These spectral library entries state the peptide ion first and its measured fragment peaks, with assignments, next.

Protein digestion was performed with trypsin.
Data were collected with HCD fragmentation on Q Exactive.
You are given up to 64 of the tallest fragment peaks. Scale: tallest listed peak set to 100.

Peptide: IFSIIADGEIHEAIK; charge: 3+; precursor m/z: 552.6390
<peaks>
101.072 | 7
110.072 | 2 imm(H)
120.081 | 26 imm(F)
129.103 | 3 y1-H2O
130.087 | 3 y1-NH3
136.076 | 3
142.123 | 2
143.118 | 3
147.113 | 5 y1
157.134 | 4
173.129 | 25
175.119 | 6
185.129 | 3
187.144 | 92
199.181 | 3
201.124 | 18
215.139 | 27
233.165 | 23 a2
235.109 | 3
261.160 | 8 b2
284.161 | 11
288.204 | 8
296.197 | 2
300.157 | 2 int. IAD
301.514 | 2
302.171 | 7
314.209 | 4 y3-NH3
330.183 | 7 b3-H2O
331.234 | 2 y3
348.190 | 5 b3
369.251 | 2
397.246 | 2
417.247 | 2
436.261 | 3
448.749 | 2 y8++
488.285 | 8
506.260 | 2 y9++
541.779 | 6 y10++
543.325 | 2
597.336 | 5 y5
598.325 | 6 y11++
598.819 | 4 b11++
601.368 | 8
602.373 | 9
670.392 | 3
688.400 | 22
689.403 | 34
706.438 | 2
710.429 | 4 y6
752.326 | 3
801.489 | 5
802.488 | 17
823.361 | 2
865.402 | 3
871.507 | 5
872.498 | 2
888.516 | 23
889.519 | 100
892.504 | 2
896.490 | 6 y8
936.446 | 4
1011.510 | 10 y9
1082.550 | 16 y10
1195.629 | 6 y11
</peaks>
Estimated confidence: firm

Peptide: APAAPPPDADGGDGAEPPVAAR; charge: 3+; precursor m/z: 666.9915
<peaks>
101.072 | 4
102.056 | 3 imm(E)
136.076 | 3
141.103 | 3 a2
147.113 | 3
165.069 | 13
169.098 | 5 b2
173.056 | 3
175.119 | 6 y1
201.087 | 2
212.104 | 3
230.078 | 3 int. DGG
235.108 | 3
240.135 | 14 b3
257.161 | 9 y5++
259.075 | 5
276.102 | 20
282.073 | 3
283.176 | 4 a4
288.204 | 5
299.101 | 2
301.500 | 3
305.688 | 29 y6++
311.172 | 20 b4
317.194 | 3 y3
327.132 | 4
359.029 | 4
373.121 | 2
391.128 | 36
407.192 | 4 int. PPPD
408.229 | 4 b5
415.207 | 6
440.214 | 3
474.267 | 4
476.219 | 13
504.213 | 11
505.279 | 3 b6
513.315 | 14 y5
593.250 | 6
603.310 | 5
610.368 | 64 y6
634.808 | 4
649.296 | 3
717.359 | 4 b8
721.404 | 2 y7-H2O
725.274 | 2
732.355 | 4
739.411 | 14 y7
788.389 | 3 b9
796.371 | 3 y17++
810.444 | 2 y8
812.407 | 3
822.328 | 9
829.406 | 100
867.471 | 5 y9
879.345 | 6
903.424 | 3 b10
942.492 | 11
950.392 | 3
1057.513 | 18
1079.426 | 6
1189.502 | 4
1195.545 | 2
1260.557 | 2 b15
</peaks>
Estimated confidence: firm